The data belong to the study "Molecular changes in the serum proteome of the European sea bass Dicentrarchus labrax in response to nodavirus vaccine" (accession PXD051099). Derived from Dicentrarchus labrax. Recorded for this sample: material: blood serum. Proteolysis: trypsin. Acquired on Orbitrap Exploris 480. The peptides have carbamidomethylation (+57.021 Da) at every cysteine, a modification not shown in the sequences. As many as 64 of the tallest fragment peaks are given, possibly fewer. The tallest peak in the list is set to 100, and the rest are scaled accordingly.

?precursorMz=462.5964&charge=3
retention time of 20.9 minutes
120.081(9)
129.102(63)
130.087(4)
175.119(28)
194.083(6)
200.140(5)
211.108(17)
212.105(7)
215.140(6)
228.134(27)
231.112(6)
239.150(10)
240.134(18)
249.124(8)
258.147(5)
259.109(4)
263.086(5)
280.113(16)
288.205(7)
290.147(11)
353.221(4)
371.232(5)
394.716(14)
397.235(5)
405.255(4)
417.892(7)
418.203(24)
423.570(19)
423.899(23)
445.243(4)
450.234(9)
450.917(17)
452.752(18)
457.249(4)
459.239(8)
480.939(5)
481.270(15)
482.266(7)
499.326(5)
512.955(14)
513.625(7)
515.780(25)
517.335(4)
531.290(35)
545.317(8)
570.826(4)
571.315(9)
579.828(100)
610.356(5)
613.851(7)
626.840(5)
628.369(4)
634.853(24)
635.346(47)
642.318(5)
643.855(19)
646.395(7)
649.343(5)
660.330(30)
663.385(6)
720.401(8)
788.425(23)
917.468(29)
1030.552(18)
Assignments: 175.119 = y1+ +R; 290.147 = y2+ +D; 418.203 = y3+ +Q; 531.290 = y4+ +L; 660.330 = y5+ +E; 788.425 = y6+ +K; 394.716 = y6++; 917.468 = y7+ +E; 459.239 = y7++; 1030.552 = y8+ +L; 515.780 = y8++; 579.828 = y9++ +K; 643.855 = y10++ +Q; 228.134 = b2+ +VQ; 642.318 = y5-H2O+; 450.234 = y7-H2O++; 570.826 = y9-H2O++; 571.315 = y9-NH3++; 634.853 = y10-H2O++; 635.346 = y10-NH3++; 211.108 = b2-NH3+; 200.140 = a2+; 240.134 = int(EK-H2O); 258.147 = int(EK); 371.232 = int(KLE); 499.326 = int(KLEK)
Possible peptides: {"VQKLEKELQDR": "confident, 99%"}
Modified residues: none
Formula: C59H104N18O20
Calculated monoisotopic mass: 1384.7674 Da
Precursor error: -0.0 ppm
Share of listed intensity explained: 60%
Bonds covered: 10 of 10
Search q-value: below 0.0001
From protein: C1q domain-containing protein (LOC127368403, A0A8C4E9R9)
Organism: Dicentrarchus labrax
Measured neutral mass: 1384.767 Da
Order not fixed by the main ion series: none